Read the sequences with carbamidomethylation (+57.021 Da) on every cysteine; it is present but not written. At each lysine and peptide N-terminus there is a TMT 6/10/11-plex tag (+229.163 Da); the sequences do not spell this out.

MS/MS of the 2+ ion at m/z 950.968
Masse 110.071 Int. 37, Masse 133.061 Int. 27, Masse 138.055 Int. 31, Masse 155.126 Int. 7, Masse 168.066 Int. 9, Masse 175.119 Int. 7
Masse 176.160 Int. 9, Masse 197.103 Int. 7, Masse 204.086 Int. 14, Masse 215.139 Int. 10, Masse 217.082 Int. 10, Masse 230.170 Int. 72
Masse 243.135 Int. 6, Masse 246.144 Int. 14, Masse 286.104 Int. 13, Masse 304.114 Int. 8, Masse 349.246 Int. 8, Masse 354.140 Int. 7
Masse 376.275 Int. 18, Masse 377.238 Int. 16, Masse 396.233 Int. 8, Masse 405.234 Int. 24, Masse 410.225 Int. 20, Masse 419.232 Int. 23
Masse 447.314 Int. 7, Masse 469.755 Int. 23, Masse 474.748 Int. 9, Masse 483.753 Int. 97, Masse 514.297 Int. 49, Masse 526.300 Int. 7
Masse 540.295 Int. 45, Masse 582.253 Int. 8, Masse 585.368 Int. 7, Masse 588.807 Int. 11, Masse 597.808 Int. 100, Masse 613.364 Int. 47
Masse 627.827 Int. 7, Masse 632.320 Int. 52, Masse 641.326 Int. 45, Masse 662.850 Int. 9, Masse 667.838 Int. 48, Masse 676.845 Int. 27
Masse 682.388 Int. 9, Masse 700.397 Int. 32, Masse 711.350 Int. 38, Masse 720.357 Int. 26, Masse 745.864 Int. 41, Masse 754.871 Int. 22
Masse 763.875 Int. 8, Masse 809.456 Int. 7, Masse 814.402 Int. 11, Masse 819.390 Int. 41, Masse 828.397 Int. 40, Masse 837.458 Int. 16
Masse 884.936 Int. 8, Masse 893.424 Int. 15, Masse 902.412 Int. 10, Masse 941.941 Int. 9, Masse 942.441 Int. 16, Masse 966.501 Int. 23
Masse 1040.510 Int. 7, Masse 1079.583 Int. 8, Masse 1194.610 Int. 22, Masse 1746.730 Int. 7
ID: FHVSHELDSASSEIN [very high]
Chemical formula: C79[13C]4H126N21[15N]O29
Calculated mass: 1899.9166 Da
Share of listed intensity explained: 68%
Bonds covered: 14 of 14
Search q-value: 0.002
Observed mass: 1899.921 Da
Interpreted peaks:
y(1) 133.06
y(2) 246.14
b(1) 377.24
b(2) 514.30
b(3) 613.36
b(4) 700.40
b(5) 837.46
b(6) 966.50
b(7) 1079.58
b(7)(2+) 540.30
b(8) 1194.61
b(8)(2+) 597.81
b(9)(2+) 641.33
b(10)(2+) 676.85
b(11)(2+) 720.36
b(12)(2+) 763.88
b(13)(2+) 828.40
b(14)(2+) 884.94
b(4)-H2O 682.39
b(8)-H2O(2+) 588.81
b(9)-H2O(2+) 632.32
b(10)-H2O(2+) 667.84
b(11)-H2O(2+) 711.35
b(12)-H2O(2+) 754.87
b(13)-H2O(2+) 819.39
a(1) 349.25
a(3) 585.37
a(5) 809.46
internal EL-CO 215.14
internal SE 217.08
internal EL 243.14
internal SSE-H2O 286.10
internal SSE 304.11
internal SHE 354.14
Imm-H 110.07
intact tag 230.17

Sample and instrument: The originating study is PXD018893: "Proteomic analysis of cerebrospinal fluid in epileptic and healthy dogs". The sample under study is from Canis lupus familiaris. The sample: material: cerebrospinal fluid. The digestion used trypsin. Spectra were acquired on Q Exactive Plus.